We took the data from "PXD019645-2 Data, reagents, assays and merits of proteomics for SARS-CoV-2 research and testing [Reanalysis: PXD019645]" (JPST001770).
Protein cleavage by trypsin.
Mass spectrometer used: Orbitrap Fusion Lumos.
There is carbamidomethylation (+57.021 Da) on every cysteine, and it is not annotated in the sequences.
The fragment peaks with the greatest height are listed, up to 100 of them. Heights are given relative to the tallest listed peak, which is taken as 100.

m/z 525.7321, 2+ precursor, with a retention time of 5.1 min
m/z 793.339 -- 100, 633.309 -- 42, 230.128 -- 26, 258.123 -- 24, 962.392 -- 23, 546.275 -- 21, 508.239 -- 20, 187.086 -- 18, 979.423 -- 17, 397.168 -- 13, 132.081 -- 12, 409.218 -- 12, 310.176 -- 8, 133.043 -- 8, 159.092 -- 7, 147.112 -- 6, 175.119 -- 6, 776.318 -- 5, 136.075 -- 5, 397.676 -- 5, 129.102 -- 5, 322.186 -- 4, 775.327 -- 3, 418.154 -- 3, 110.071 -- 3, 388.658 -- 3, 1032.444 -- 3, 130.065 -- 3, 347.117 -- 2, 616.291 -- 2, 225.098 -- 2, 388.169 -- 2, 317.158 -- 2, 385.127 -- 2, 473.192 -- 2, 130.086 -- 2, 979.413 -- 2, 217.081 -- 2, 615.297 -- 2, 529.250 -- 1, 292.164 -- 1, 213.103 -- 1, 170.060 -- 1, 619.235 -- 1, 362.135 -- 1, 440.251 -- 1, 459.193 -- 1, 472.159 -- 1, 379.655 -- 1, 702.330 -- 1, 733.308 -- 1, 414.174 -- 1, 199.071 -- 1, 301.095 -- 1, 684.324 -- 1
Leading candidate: AWCSHSFR, 99%
Molecular formula: C46H63N15O12S; Monoisotopic mass: 1049.4501 Da; Error: -0.5 ppm; Backbone bonds with an ion: 7 of 7; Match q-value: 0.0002; Measured neutral mass: 1049.450 Da; Order taken from the database: none
Marked peaks: 175.12 is y(1), 322.19 is y(2), 409.22 is y(3), 546.28 is y(4), 633.31 is y(5), 317.16 is y(5)++, 793.34 is y(6), 979.42 is y(7), 258.12 is b(2), 418.15 is b(3), 529.25 is y(4)-NH3, 615.30 is y(5)-H2O, 775.33 is y(6)-H2O, 776.32 is y(6)-NH3, 388.17 is y(6)-H2O++, 388.66 is y(6)-NH3++, 962.39 is y(7)-NH3, 230.13 is a(2), 225.10 is internal SH, 347.12 is internal WC, 385.13 is internal CSH, 472.16 is internal CSHS, 110.07 is immonium H, 133.04 is immonium C(cam), 159.09 is immonium W